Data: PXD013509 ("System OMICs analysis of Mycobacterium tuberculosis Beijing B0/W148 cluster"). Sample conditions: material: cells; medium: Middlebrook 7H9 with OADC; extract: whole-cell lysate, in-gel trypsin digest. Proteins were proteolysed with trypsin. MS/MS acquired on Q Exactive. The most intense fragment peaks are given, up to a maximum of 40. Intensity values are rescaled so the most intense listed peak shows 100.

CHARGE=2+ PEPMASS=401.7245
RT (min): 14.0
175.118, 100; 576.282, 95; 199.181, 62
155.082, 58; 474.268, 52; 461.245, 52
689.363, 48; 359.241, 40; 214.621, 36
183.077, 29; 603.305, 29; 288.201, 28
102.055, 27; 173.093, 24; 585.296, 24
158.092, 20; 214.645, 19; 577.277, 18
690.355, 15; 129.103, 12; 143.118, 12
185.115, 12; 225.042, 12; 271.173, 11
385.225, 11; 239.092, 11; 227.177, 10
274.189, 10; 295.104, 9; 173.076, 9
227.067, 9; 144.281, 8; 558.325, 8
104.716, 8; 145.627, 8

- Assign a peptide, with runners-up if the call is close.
  ILDAQSR [0.95]

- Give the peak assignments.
  y1 175.118, y4 461.245, y5 576.282, y6 689.363, b2 227.177, y1-NH3 158.092, a2 199.181

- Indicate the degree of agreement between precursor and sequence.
  Expected m/z 401.7245; deviation 0.0 ppm.

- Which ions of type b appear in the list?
  b2.